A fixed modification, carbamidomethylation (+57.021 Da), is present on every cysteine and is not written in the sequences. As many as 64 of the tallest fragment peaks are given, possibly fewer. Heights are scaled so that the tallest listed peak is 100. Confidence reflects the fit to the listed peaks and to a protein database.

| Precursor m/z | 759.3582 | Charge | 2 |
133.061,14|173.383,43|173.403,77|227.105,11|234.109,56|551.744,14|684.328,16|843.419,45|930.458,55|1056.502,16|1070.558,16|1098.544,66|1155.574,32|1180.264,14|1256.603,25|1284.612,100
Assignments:
- y1, 133.061
- y2, 234.109
- b7, 843.419
- b8, 930.458
- b10, 1098.544
- b11, 1155.574
- b12, 1284.612
- b13-H2O++, 684.328
- a10, 1070.558
Rank 1: LDTERLDSPAGETN
Chance of being right: 0.90
Modified residues: none
Formula: C61H100N18O27
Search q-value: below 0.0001
Source protein: L-glutamate gamma-semialdehyde dehydrogenase (rocA2, A0A0D8FUP3)
Precursor neutral mass: 1516.702 Da
Residues whose order the peaks leave open: L1-D7, P9-A10

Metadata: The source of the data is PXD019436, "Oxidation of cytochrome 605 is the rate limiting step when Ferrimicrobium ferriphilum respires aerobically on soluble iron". Organism(s): Ferrimicrobium acidiphilum DSM 19497. Recorded for this sample: run type: fraction series; strain: DSM 19497; material: cells; fraction: basic reverse phase fraction 02. Peptides were produced with trypsin as the protease. MS2 spectra: HCD, acquired on Orbitrap Fusion.